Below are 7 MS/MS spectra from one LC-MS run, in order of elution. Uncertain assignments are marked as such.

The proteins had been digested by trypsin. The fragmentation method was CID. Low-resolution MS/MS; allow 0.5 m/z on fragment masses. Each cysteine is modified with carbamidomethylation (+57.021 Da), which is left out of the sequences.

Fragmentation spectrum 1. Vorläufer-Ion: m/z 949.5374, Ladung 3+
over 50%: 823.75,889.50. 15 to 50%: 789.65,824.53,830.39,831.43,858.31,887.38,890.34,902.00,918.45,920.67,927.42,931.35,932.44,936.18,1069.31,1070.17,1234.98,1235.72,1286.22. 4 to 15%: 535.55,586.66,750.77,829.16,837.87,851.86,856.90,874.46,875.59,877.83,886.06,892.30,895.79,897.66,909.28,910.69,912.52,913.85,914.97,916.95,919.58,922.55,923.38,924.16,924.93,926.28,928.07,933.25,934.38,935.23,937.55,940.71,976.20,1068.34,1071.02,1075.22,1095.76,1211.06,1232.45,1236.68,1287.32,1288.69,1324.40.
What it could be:
* FKPKPIPIGPPPPPSGGLPGTLNSDLPR 90%
Bonds covered: 5 of 27
Explained peaks:
- 789.65: y16++
- 837.87: y17++
- 889.50: b18++
- 1068.34: y22++
- 1286.22: y26++

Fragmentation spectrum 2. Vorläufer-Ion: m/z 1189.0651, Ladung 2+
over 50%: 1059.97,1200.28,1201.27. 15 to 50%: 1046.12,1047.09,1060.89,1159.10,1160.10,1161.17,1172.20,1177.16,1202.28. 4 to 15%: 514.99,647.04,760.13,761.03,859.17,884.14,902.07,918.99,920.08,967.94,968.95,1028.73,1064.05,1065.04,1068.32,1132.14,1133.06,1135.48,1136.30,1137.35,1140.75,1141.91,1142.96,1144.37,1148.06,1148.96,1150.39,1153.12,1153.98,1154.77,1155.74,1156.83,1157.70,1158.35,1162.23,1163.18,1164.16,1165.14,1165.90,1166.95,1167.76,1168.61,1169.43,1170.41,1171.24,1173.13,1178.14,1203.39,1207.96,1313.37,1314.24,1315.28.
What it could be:
* EEPNTSDQYLPPFVIVDDNGK 90%
Bonds covered: 6 of 20
Explained peaks:
- 647.04: y6
- 760.13: y7
- 859.17: y8
- 884.14: b8-NH3
- 1046.12: b9-H2O
- 1059.97: y19++
- 1064.05: b9
- 1159.10: b10-H2O
- 1160.10: b10-NH3
- 1161.17: b10-NH3 iso1
- 1177.16: b10
- 1178.14: b10 iso1
- 1200.28: y11
- 1201.27: y11 iso1
- 1313.37: y12
- 1314.24: y12 iso1

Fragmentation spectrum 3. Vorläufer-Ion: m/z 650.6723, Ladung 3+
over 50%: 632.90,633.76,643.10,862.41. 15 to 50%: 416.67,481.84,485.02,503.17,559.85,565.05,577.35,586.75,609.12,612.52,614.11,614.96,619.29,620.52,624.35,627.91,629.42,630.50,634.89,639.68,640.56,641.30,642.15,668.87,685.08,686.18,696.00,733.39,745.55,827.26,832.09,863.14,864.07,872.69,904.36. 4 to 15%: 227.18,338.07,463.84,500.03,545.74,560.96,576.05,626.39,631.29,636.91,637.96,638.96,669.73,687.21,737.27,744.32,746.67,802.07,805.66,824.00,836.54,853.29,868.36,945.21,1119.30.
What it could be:
* LLAYVSDKDLFAEFYR 99%
Bonds covered: 10 of 15
Explained peaks:
- 227.18: b2
- 338.07: y2
- 416.67: y6++
- 485.02: y3
- 503.17: b9++
- 559.85: b10++
- 614.11: y4
- 614.96: y4 iso1
- 624.35: b11-H2O++
- 632.90: b11++
- 668.87: b12++
- 685.08: y5
- 686.18: y5 iso1
- 696.00: y11++
- 733.39: b13++
- 745.55: y12++
- 827.26: y13++
- 832.09: y6
- 862.41: y14++
- 945.21: y7

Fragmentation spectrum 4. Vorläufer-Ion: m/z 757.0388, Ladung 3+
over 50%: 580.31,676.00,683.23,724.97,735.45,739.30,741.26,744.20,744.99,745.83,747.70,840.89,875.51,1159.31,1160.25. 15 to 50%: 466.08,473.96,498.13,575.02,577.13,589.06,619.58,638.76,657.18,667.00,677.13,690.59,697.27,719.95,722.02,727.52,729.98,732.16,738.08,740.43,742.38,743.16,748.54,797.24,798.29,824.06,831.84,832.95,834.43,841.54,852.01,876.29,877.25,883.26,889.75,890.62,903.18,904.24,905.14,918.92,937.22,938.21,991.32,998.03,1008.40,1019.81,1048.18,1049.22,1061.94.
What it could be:
* LVGASFFDADLTGADLSDADLR 90%
Bonds covered: 9 of 21
Explained peaks:
- 473.96: y4
- 575.02: b6
- 589.06: y5
- 619.58: b12++
- 676.00: y6
- 677.13: y6 iso1
- 683.23: b14++
- 722.02: b7
- 797.24: b16++
- 831.84: b17-H2O++
- 840.89: b17++
- 904.24: y8
- 905.14: y8 iso1
- 991.32: b20++
- 1019.81: y20-H2O++
- 1048.18: b21++

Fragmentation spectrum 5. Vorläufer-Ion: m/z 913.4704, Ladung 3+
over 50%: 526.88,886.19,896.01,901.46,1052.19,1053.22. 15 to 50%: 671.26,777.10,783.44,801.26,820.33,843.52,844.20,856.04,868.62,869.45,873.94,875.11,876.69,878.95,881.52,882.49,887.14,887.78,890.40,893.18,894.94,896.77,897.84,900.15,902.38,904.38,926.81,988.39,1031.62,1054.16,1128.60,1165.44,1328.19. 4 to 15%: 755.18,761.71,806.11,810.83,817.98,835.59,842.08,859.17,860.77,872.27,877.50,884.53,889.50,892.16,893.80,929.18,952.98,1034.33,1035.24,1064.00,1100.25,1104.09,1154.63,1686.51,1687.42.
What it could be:
* TALDSIDGITIGSLDDVPGGAVTTFFR 60%
Explained peaks:
- 526.88: y10++
- 671.26: y5
- 755.18: b8-H2O
- 820.33: y16++
- 844.20: b17++
- 876.69: y17++
- 886.19: b9
- 887.14: b9 iso1
- 892.16: b18++
- 926.81: y18++
- 1034.33: b22++ or y10-H2O
- 1052.19: y10
- 1100.25: b11
- 1686.51: b17
- 1687.42: b17 iso1

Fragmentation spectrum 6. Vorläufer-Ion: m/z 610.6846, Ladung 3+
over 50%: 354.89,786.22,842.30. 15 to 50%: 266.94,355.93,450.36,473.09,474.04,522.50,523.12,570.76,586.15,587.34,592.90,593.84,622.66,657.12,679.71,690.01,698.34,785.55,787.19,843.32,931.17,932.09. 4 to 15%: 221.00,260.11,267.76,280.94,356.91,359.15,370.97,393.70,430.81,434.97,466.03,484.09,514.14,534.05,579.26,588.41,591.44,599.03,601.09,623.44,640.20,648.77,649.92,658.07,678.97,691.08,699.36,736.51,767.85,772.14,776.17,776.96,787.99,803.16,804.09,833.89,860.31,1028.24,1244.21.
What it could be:
* YDGVVGVLGAIEAINVLK 99%
Bonds covered: 15 of 17
Explained peaks:
- 260.11: y2
- 359.15: y3
- 393.70: y7++
- 430.81: b9++
- 434.97: b4
- 466.03: b10++
- 473.09: y4
- 474.04: y4 iso1
- 514.14: y10++
- 523.12: b11++
- 534.05: b5
- 570.76: y11++
- 586.15: y5
- 622.66: b13++
- 648.77: y13++
- 657.12: y6
- 658.07: y6 iso1
- 679.71: b14++
- 690.01: b7
- 691.08: b7 iso1
- 698.34: y14++
- 736.51: b15++
- 776.17: y16++
- 785.55: b16++
- 786.22: y7
- 787.19: y7 iso1
- 803.16: b8
- 833.89: y17++
- 842.30: b17++
- 860.31: b9
- 931.17: b10

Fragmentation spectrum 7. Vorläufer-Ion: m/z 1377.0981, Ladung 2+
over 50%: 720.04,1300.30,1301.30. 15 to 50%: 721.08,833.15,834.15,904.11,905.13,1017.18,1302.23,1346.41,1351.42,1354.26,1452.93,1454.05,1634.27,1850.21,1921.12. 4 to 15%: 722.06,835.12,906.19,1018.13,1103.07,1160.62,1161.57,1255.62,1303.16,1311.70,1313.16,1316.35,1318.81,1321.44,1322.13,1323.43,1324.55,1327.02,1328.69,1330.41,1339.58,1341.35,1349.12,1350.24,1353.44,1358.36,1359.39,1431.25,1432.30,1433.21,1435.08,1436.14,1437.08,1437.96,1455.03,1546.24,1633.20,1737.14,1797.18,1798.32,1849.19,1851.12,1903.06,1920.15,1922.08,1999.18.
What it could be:
* DQSSFNDYYSDMPWLALPFGDER 90%
Bonds covered: 8 of 22
Explained peaks:
- 720.04: y6
- 721.08: y6 iso1
- 833.15: y7
- 834.15: y7 iso1
- 904.11: y8
- 1017.18: y9
- 1018.13: y9 iso1
- 1103.07: b9-NH3
- 1255.62: y21++
- 1300.30: y11
- 1322.13: b11
- 1431.25: y12
- 1432.30: y12 iso1
- 1436.14: b12-NH3
- 1437.08: b12-NH3 iso1
- 1546.24: y13